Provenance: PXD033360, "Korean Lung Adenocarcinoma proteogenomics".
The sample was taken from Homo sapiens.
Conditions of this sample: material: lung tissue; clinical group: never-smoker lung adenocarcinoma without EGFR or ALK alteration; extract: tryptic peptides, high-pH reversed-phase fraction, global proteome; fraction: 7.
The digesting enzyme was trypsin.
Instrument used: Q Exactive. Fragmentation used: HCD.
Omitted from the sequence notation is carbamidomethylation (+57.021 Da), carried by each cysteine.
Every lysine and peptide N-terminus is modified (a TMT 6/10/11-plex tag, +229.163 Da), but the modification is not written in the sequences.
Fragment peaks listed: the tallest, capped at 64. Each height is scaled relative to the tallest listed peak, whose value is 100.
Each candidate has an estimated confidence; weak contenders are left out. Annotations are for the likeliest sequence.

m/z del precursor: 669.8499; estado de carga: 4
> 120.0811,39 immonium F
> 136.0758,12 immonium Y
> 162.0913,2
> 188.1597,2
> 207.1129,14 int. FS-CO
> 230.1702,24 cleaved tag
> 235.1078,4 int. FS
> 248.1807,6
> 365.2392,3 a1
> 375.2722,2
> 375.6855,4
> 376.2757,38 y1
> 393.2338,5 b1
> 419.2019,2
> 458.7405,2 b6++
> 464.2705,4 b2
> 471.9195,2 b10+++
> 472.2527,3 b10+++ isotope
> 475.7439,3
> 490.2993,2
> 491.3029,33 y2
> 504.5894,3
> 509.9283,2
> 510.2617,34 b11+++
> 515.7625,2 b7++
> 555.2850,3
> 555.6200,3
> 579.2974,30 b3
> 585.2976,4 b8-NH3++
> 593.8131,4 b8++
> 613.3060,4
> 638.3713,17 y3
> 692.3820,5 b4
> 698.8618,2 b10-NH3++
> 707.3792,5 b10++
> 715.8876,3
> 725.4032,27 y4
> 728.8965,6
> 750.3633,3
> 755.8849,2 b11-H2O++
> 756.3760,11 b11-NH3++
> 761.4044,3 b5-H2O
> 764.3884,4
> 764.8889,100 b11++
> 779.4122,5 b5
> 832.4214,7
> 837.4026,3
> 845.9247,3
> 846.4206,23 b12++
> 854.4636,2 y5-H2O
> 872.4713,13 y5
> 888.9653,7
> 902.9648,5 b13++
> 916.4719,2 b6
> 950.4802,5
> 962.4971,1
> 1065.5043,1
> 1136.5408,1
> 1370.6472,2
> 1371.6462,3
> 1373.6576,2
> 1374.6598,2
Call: YADLSHNRLNDYIFSFDK
Conf.: 99%
Mods: only the fixed ones; Molecular formula: C117[13C]8H184N28[15N]2O35; Calculated mass: 2675.3749 Da; Bonds covered: 16 of 17; Protein match: Arginine--tRNA ligase, cytoplasmic (RARS1, P54136); Protein positions: 505-522; Species: Homo sapiens